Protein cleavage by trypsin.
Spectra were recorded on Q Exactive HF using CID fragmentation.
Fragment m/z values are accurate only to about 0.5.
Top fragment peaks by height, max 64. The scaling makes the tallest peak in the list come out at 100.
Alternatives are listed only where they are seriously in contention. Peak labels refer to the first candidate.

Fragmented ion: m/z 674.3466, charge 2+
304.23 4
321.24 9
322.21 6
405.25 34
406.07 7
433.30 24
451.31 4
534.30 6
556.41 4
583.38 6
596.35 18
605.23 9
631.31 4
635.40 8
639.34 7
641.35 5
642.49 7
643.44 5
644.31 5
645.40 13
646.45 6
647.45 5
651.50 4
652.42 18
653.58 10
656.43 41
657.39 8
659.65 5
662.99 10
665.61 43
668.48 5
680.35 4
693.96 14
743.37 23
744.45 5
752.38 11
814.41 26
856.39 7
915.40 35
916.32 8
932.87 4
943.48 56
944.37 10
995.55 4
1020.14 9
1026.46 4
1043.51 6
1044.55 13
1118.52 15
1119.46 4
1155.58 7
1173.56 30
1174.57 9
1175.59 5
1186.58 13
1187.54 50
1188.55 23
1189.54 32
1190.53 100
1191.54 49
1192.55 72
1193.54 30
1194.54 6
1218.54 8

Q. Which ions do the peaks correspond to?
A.
| m/z | ion |
|---|---|
| 304.23 | y2 +ER |
| 534.30 | y4 +ET |
| 605.23 | y5 +A |
| 752.38 | y6 +F |
| 915.40 | y7 +Y |
| 433.30 | b1 +(tmtpro)-Q |
| 596.35 | b2 +Y |
| 743.37 | b3 +F |
| 814.41 | b4 +A |
| 943.48 | b5 +E |
| 1044.55 | b6 +T |
| 1173.56 | b7 +E |
| 1026.46 | b6-18 |
| 1155.58 | b7-18 |
| 405.25 | y3 or a1 |
| 665.61 | prec-18^2 |
| 744.45 | b3+i |
| 916.32 | y7+i |
| 944.37 | b5+i |
| 1174.57 | b7+i |

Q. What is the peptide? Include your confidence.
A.
1. (tmtpro)-QYFAETER | 0.99

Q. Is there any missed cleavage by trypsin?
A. None were missed.